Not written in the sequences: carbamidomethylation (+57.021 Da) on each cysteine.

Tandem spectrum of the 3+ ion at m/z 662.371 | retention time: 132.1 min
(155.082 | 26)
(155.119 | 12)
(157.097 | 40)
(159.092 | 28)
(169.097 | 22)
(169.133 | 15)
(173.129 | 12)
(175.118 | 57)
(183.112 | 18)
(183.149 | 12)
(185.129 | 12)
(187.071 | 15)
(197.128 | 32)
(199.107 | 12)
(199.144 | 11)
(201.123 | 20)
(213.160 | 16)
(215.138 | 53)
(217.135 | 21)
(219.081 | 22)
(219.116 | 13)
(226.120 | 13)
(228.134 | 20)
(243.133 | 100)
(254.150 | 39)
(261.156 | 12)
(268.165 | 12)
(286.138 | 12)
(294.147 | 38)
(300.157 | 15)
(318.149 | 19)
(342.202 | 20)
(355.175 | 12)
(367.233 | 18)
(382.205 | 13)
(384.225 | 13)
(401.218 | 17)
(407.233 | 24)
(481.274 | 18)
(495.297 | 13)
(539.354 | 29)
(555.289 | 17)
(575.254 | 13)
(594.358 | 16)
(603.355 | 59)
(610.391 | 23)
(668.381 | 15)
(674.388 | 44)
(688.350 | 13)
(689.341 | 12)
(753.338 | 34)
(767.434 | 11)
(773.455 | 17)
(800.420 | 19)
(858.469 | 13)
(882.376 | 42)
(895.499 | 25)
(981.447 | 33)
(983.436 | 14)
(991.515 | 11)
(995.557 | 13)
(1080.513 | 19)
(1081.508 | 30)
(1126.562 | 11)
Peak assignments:
294.147	y2+
407.233	y3+
603.355	y5+
674.388	y6+
773.455	y7+
991.515	y9+
157.097	b2+
228.134	b3+
382.205	b5+
481.274	b6+
594.358	b7+
895.499	b10+
539.354	y5-CH4SO+
610.391	y6-CH4SO+
226.120	int(GAP)
254.150	int(PGV)
268.165	int(VAP)
318.149	int(VAM(ox))
367.233	int(PGVL)
401.218	int(PFGV)
Candidate: VGAPGVLPFGVAM(ox)VAPVIM(ox)K, 99%
PTMs: oxidation on M13 and oxidation on M19 | Formula: C92H153N21O23S2 | Matched intensity: 35% | Bond coverage: 12 of 19 | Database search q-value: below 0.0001 | Taxon: Cupriavidus metallidurans | Observed mass: 1984.091 Da | Order not shown by the fragments: V1-G2, P4-G5, P8-G10, A12-M13, P16-V17, M19-K20

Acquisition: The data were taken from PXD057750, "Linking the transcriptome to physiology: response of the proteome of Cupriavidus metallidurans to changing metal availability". The sample was prepared from Cupriavidus metallidurans CH34. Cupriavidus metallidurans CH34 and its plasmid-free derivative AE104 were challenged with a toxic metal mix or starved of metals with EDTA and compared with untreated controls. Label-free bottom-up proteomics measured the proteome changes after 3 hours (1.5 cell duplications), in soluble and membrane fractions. The digesting enzyme was trypsin. Run on Orbitrap Exploris 480, fragmented with HCD.